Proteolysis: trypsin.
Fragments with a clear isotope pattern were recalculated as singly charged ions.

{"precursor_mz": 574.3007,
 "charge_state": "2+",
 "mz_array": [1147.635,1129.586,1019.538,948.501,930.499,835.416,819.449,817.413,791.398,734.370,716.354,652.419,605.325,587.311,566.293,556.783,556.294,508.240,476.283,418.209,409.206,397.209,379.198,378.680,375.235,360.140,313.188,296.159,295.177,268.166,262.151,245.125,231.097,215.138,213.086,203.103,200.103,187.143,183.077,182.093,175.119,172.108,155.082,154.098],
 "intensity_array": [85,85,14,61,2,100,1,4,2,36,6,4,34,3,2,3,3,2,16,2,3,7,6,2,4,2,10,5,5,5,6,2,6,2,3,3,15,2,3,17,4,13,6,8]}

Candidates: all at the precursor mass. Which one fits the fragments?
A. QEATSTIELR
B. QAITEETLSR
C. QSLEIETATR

Choose B, QAITEETLSR. Matched b and y ions: 3 for A, 12 for B and 2 for C.

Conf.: near certain, 99%
Fragment ions:
| m/z | ion |
|---|---|
| 172.11 | a2 |
| 175.12 | y1 |
| 182.09 | b2-H2O |
| 183.08 | b2-NH3 |
| 187.14 | int IT-CO |
| 200.10 | b2 |
| 203.10 | int TE-CO |
| 213.09 | int TE-H2O |
| 215.14 | int IT |
| 231.10 | int TE |
| 245.13 | y2-NH3 |
| 262.15 | y2 |
| 295.18 | b3-H2O |
| 296.16 | b3-NH3 |
| 313.19 | b3 |
| 360.14 | int TEE |
| 375.24 | y3 |
| 397.21 | b4-NH3 |
| 409.21 | y7-H2O²⁺ |
| 418.21 | y7²⁺ |
| 476.28 | y4 |
| 587.31 | y5-H2O |
| 605.33 | y5 |
| 716.35 | y6-H2O |
| 734.37 | y6 |
| 817.41 | y7-H2O |
| 835.42 | y7 |
| 930.50 | y8-H2O |
| 948.50 | y8 |
| 1019.54 | y9 |